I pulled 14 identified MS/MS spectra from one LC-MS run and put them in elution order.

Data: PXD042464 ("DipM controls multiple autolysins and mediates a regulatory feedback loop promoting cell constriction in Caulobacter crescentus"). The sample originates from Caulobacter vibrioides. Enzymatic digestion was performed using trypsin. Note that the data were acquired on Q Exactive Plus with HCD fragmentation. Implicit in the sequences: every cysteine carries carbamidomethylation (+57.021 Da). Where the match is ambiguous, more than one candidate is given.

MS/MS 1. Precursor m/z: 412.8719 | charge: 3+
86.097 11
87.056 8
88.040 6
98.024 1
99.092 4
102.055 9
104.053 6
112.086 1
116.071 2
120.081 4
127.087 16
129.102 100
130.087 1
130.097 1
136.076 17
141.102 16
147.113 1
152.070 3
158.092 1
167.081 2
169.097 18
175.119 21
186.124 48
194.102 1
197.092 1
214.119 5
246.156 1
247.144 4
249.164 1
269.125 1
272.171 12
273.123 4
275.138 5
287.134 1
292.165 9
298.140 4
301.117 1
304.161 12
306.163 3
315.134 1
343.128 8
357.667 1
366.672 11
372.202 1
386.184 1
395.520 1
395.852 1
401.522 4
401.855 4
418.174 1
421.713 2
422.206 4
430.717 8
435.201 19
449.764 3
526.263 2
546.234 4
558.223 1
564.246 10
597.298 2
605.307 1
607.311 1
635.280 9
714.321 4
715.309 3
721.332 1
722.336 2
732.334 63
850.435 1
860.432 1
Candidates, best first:
#1 NVYKPAEMER - 0.99
Chemical formula: C53H85N15O17S; Matched intensity: 59%
Peak annotations:
87.056: a1
102.055: imm. E
104.053: imm. M
112.086: imm. R-NH3
136.076: imm. Y
141.102: internal-PA-CO
158.092: y1-NH3
169.097: internal-PA
175.119: y1
186.124: a2
197.092: b2-NH3
214.119: b2
287.134: y2-NH3
292.165: internal-YK
298.140: internal-PAE
304.161: y2
357.667: y6-H2O²⁺
366.672: y6²⁺
418.174: y3-NH3
421.713: y7-H2O²⁺
422.206: y7-NH3²⁺
430.717: y7²⁺
435.201: y3
546.234: y4-H2O
558.223: internal-PAEME
564.246: y4
635.280: y5
714.321: y6-H2O
715.309: y6-NH3
732.334: y6
860.432: y7

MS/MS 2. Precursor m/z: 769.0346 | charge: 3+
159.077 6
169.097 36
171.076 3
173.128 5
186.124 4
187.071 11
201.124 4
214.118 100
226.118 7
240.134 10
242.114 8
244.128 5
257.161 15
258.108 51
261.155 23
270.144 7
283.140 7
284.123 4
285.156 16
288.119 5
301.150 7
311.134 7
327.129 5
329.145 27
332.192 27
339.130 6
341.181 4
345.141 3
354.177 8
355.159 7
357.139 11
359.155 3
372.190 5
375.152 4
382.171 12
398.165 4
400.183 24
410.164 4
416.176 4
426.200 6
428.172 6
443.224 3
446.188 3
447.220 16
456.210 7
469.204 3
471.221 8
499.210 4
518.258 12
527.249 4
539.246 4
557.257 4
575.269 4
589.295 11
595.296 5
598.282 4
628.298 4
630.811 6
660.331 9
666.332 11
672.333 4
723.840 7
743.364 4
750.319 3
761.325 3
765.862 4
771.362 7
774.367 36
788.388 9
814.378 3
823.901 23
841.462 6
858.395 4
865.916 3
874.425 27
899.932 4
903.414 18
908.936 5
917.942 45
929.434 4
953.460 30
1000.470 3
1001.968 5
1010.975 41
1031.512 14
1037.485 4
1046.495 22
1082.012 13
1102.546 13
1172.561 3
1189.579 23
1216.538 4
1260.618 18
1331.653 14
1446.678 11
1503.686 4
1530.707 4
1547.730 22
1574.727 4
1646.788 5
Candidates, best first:
#1 AAAADASTVTDAASAKDQAAADANK - 0.99
Chemical formula: C92H153N29O40; Matched intensity: 78%
Peak annotations:
159.077: internal-AS
173.128: internal-TV-CO
186.124: a3
187.071: internal-AD
201.124: internal-TV
214.118: b3
244.128: y2-NH3
257.161: a4
258.108: internal-AAD
261.155: y2
285.156: b4
288.119: internal-TDA
301.150: internal-AASA
329.145: internal-AAAD
332.192: y3
345.141: internal-ADAS
359.155: internal-TDAA
372.190: a5
375.152: internal-DAST
382.171: b5-H2O
400.183: b5
443.224: a6
447.220: y4
471.221: b6
518.258: y5
589.295: y6
595.296: y12²⁺
630.811: y13²⁺
660.331: y7
666.332: y14²⁺
723.840: y15²⁺
765.862: y16-NH3²⁺
771.362: y8-NH3
774.367: y16²⁺
788.388: y8
814.378: b18-H2O²⁺
823.901: y17²⁺
865.916: y18-NH3²⁺
874.425: y18²⁺
903.414: y9
908.936: y19-H2O²⁺
917.942: y19²⁺
953.460: y20²⁺
1001.968: y21-H2O²⁺
1010.975: y21²⁺
1031.512: y10
1037.485: y22-H2O²⁺
1046.495: y22²⁺
1082.012: y23²⁺
1102.546: y11
1172.561: y12-NH3
1189.579: y12
1260.618: y13
1331.653: y14
1446.678: y15
1530.707: y16-NH3
1547.730: y16
1646.788: y17

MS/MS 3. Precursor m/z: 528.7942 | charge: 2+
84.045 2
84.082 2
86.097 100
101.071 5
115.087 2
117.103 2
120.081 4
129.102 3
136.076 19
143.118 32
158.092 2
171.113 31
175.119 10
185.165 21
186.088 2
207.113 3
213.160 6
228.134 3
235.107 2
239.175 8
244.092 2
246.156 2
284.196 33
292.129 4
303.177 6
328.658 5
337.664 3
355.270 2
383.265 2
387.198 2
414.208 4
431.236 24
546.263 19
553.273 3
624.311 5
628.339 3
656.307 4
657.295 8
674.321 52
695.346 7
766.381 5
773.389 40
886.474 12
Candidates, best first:
#1 GLLVQDQGAR - 0.99
Chemical formula: C44H77N15O15; Matched intensity: 86%
Peak annotations:
84.045: imm. Q-NH3
86.097: imm. L/I
101.071: imm. Q
143.118: a2
158.092: y1-NH3
171.113: b2
175.119: y1
185.165: internal-LV-CO
186.088: internal-QG
213.160: internal-LV
228.134: internal-VQ
244.092: internal-QD
246.156: y2
284.196: b3
303.177: y3
328.658: y6-H2O²⁺
337.664: y6²⁺
355.270: a4
383.265: b4
387.198: y7²⁺
414.208: y4-NH3
431.236: y4
546.263: y5
656.307: y6-H2O
657.295: y6-NH3
674.321: y6
773.389: y7
886.474: y8
Likely interfering peptide: GAYAAAYNTR (2+), giving b3 292.129, y4 553.273, y5 624.311, y6 695.346, y7 766.381

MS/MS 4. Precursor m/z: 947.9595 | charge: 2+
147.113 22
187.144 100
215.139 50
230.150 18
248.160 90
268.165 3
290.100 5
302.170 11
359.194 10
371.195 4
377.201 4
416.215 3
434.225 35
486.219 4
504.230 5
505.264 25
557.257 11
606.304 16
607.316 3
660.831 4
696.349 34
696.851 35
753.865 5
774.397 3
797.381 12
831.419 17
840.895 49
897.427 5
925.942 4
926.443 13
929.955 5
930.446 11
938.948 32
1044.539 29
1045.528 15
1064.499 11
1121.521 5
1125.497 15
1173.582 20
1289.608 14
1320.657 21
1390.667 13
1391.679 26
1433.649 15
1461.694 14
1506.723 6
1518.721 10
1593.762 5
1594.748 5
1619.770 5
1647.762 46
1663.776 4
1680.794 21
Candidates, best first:
#1 TLSSDAFEGRGPATAGETK - 0.99
Chemical formula: C79H127N23O31; Matched intensity: 90%
Peak annotations:
147.113: y1
187.144: a2
215.139: b2
230.150: y2-H2O
248.160: y2
290.100: internal-SSD
302.170: b3
359.194: y3-H2O
371.195: b4-H2O
377.201: y3
416.215: y9²⁺
434.225: y4
486.219: b5-H2O
504.230: b5
505.264: y5
557.257: b6-H2O
606.304: y6
660.831: y13²⁺
696.349: y14²⁺
696.851: y14²⁺ M+1
753.865: y15²⁺
774.397: y8
797.381: y16²⁺
831.419: y9
840.895: y17²⁺
897.427: y18²⁺
938.948: precursor-H2O²⁺
1044.539: y11
1064.499: b10
1121.521: b11
1173.582: y12
1289.608: b13
1320.657: y13
1390.667: b14
1391.679: y14
1461.694: b15
1506.723: y15
1518.721: b16
1593.762: y16
1619.770: a17
1647.762: b17
1663.776: y17-NH3
1680.794: y17

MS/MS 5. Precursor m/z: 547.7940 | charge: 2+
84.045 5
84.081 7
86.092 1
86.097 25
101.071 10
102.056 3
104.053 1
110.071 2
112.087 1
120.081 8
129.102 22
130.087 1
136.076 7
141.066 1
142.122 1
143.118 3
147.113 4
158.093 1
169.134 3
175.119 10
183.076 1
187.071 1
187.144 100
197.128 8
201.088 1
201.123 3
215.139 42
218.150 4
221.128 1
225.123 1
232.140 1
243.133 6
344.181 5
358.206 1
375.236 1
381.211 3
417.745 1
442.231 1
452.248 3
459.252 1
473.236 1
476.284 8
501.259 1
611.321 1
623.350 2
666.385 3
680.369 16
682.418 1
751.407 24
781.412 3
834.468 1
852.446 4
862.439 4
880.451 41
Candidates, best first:
#1 TLEAGFTTVR - 0.99
Chemical formula: C48H79N13O16; Matched intensity: 77%
Peak annotations:
84.045: imm. E-H2O
86.097: imm. L/I
102.056: imm. E
112.087: imm. R-NH3
120.081: imm. F
158.093: y1-NH3
175.119: y1
183.076: internal-EA-H2O
187.144: a2
197.128: b2-H2O
201.088: internal-EA
201.123: internal-TV
215.139: b2
225.123: internal-LE-H2O
243.133: internal-LE
344.181: b3
358.206: y3-NH3
375.236: y3
459.252: y4-NH3
476.284: y4
623.350: y5
680.369: y6
751.407: y7
862.439: y8-H2O
880.451: y8

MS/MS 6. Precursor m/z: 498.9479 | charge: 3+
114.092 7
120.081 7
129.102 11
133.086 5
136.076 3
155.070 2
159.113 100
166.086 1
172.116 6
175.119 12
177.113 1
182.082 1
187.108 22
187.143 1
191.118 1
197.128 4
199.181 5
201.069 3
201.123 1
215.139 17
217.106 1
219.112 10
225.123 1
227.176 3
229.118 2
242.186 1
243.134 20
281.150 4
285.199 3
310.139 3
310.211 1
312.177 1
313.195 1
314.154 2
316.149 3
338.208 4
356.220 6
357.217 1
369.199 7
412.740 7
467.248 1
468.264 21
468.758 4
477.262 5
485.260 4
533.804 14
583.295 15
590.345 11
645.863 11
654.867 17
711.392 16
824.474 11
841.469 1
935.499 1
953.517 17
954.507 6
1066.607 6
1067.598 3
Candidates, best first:
#1 SVELIELKDVGHR - 0.99
Chemical formula: C65H111N19O21; Matched intensity: 79%
Peak annotations:
159.113: a2
175.119: y1
187.108: b2
199.181: internal-LI-CO
201.123: internal-VE-CO
215.139: internal-EL-CO
225.123: internal-EL-H2O
227.176: internal-LI
229.118: internal-VE
242.186: internal-LK
243.134: internal-EL
312.177: y2
316.149: b3
338.208: internal-ELI-H2O
356.220: internal-ELI
369.199: y3
412.740: y7²⁺
468.264: y4
477.262: y8²⁺
485.260: internal-ELIE
533.804: y9²⁺
583.295: y5
590.345: y10²⁺
645.863: y11-H2O²⁺
654.867: y11²⁺
711.392: y6
824.474: y7
935.499: y8-H2O
953.517: y8
1066.607: y9

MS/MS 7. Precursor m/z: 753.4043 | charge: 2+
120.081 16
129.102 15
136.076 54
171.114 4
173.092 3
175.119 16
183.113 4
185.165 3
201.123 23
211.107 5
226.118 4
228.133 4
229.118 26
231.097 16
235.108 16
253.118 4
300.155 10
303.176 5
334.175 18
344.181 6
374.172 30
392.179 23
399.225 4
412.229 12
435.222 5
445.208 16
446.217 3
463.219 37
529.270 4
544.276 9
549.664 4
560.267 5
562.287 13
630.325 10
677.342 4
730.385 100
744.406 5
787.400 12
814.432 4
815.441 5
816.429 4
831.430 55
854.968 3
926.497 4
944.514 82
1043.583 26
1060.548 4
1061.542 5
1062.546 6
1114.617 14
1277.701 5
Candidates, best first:
#1 EVYAVLTPAASAASR - 0.99
Chemical formula: C66H108N18O22; Matched intensity: 75%
Peak annotations:
136.076: imm. Y
171.114: internal-AV
175.119: y1
201.123: a2
211.107: b2-H2O
229.118: b2
235.108: internal-YA
334.175: internal-VYA
374.172: b3-H2O
392.179: b3
435.222: a4
445.208: b4-H2O
463.219: b4
544.276: b5-H2O
562.287: b5
730.385: y8
831.430: y9
926.497: b9-H2O
944.514: b9
1043.583: y11
1114.617: y12

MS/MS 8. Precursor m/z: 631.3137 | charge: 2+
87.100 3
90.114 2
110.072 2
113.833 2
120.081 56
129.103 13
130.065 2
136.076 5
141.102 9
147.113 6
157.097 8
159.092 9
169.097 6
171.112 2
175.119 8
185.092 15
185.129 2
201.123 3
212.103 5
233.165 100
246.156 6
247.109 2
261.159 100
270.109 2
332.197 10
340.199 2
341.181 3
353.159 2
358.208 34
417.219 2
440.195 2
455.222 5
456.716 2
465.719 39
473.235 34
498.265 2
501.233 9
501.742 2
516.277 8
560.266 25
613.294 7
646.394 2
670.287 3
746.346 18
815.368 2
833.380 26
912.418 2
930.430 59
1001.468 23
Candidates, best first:
#1 FLAPSWSPDGGK - 0.98
Chemical formula: C59H84N14O17; Matched intensity: 86%
Peak annotations:
120.081: imm. F
129.103: y1-H2O
141.102: internal-AP-CO
147.113: y1
157.097: internal-PS-CO
159.092: imm. W
169.097: internal-AP
185.092: internal-PS
185.129: internal-LA
233.165: a2
261.159: b2
270.109: internal-PDG
332.197: b3
455.222: y5-H2O
456.716: y9-H2O²⁺
465.719: y9²⁺
473.235: y5
501.233: y10²⁺
516.277: b5
560.266: y6
670.287: internal-PSWSPD
746.346: y7
815.368: y8-H2O
833.380: y8
912.418: y9-H2O
930.430: y9
1001.468: b9

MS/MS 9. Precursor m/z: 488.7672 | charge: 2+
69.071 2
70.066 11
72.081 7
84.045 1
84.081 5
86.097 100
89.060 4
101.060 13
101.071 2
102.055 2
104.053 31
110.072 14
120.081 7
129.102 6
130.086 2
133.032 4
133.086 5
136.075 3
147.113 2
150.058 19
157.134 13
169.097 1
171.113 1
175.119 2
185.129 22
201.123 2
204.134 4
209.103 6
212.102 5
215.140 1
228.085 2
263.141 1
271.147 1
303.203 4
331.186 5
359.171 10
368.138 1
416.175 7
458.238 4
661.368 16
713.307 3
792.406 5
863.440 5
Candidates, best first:
#1 IAMPNFVGK - 0.99
Chemical formula: C45H73N11O11S; Matched intensity: 73%
Peak annotations:
70.066: imm. P
72.081: imm. V
84.081: imm. K-NH3
86.097: imm. L/I
104.053: imm. M
120.081: imm. F
129.102: y1-H2O
130.086: y1-NH3
147.113: y1
157.134: a2
185.129: b2
204.134: y2
212.102: internal-PN
303.203: y3
331.186: y6²⁺
359.171: internal-PNF
458.238: internal-PNFV
661.368: y6
792.406: y7
863.440: y8

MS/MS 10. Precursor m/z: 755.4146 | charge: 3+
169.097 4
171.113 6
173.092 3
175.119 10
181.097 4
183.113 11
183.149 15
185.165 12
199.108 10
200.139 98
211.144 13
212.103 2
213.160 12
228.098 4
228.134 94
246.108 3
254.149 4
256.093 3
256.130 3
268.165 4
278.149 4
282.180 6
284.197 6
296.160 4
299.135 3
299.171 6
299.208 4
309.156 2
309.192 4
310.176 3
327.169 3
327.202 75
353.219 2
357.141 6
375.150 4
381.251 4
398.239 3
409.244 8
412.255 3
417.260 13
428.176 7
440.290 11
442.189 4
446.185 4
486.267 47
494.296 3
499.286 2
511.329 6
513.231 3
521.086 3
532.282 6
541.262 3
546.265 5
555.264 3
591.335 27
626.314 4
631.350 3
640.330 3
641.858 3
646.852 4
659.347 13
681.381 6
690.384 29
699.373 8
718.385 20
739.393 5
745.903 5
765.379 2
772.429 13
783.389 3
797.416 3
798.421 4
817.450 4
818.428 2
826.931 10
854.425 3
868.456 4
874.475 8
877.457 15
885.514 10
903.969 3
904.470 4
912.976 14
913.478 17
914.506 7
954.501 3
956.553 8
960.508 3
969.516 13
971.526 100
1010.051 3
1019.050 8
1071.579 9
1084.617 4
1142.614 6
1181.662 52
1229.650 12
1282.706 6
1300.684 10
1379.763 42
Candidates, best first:
#1 NIVIATGSEPTPLPGVSVDNKR - 0.99
Chemical formula: C98H166N28O33; Matched intensity: 78%
Peak annotations:
171.113: internal-PT-CO
173.092: internal-AT
175.119: y1
181.097: internal-PT-H2O
185.165: internal-IV-CO
199.108: internal-PT
200.139: a2
213.160: internal-IV
228.098: internal-TGS-H2O
228.134: b2
246.108: internal-TGS
254.149: internal-PGV
268.165: internal-LPG
278.149: internal-PTP-H2O
284.197: internal-VIA
296.160: internal-PTP
299.208: a3
309.192: b3-H2O
310.176: b3-NH3
327.202: b3
375.150: internal-TGSE
409.244: internal-PTPL
417.260: y3
440.290: b4
486.267: y9²⁺
494.296: b5-NH3
511.329: b5
532.282: y4
591.335: y11²⁺
631.350: y5
641.858: y12²⁺
681.381: y13-H2O²⁺
690.384: y13²⁺
718.385: y6
739.393: b8-NH3
745.903: y14-H2O²⁺
798.421: y15²⁺
817.450: y7
826.931: y16²⁺
874.475: y8
877.457: y17²⁺
903.969: y18-H2O²⁺
904.470: y18-NH3²⁺
912.976: y18²⁺
913.478: y18²⁺ M+1
954.501: y9-NH3
960.508: y19-H2O²⁺
969.516: y19²⁺
971.526: y9
1010.051: y20-H2O²⁺
1019.050: y20²⁺
1084.617: y10
1181.662: y11
1282.706: y12
1379.763: y13
Likely interfering peptide: LPASADALILENQR (2+), giving b2 211.144, b3 282.180, y4 546.265, b7 626.314, y5 659.347, y6 772.429, y7 885.514, y8 956.553, y9 1071.579, y10 1142.614, y11 1229.650, y12 1300.684

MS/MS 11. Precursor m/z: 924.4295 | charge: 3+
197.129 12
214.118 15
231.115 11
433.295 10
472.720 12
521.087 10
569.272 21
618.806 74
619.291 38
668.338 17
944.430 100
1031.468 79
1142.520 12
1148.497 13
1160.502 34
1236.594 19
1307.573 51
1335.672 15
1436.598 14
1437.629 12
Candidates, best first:
#1 VPVMVGHSESVNVEFESPLDEDEAR - 0.90
Chemical formula: C118H183N31O44S; Matched intensity: 80%
Peak annotations:
197.129: b2
214.118: internal-VN
231.115: internal-VM
472.720: y8²⁺
618.806: b12²⁺
668.338: b13²⁺
944.430: y8
1031.468: y9
1160.502: y10
1236.594: b12
1307.573: y11
1335.672: b13
1436.598: y12

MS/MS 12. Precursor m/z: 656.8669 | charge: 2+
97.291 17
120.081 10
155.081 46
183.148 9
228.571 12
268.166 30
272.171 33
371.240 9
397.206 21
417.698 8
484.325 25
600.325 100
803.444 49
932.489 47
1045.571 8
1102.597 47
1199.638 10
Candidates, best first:
#1 IPGLEGFDIVPR - 0.99
Chemical formula: C61H97N15O17; Matched intensity: 92%
Peak annotations:
120.081: imm. F
155.081: internal-PG
183.148: a2
268.166: b3
272.171: y2
371.240: y3
397.206: internal-PGLE
484.325: y4
600.325: y11²⁺
803.444: y7
932.489: y8
1045.571: y9
1102.597: y10
1199.638: y11

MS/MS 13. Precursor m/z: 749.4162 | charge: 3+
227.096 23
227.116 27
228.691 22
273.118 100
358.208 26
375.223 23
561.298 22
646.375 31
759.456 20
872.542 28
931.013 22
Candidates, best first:
#1 ASNLPFSTKEEAVILASIVEK - 0.90
Chemical formula: C101H168N24O33; Matched intensity: 72%
Peak annotations:
273.118: b3
375.223: y3
561.298: internal-PFSTK
646.375: y6
759.456: y7
872.542: y8
931.013: y17²⁺

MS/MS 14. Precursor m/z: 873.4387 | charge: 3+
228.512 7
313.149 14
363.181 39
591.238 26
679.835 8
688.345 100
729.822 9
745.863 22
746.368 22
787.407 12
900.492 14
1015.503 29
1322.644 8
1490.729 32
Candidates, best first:
#1 QIQSLEQMGIPAGSYDLVPLDGMR - 0.90
Chemical formula: C113H184N30O37S2; Matched intensity: 93%
Peak annotations:
313.149: internal-PAGS
363.181: y3
591.238: internal-PAGSYD
688.345: y6
745.863: y14²⁺
746.368: y14²⁺ M+1
787.407: y7
900.492: y8
1015.503: b9
1322.644: y12
1490.729: y14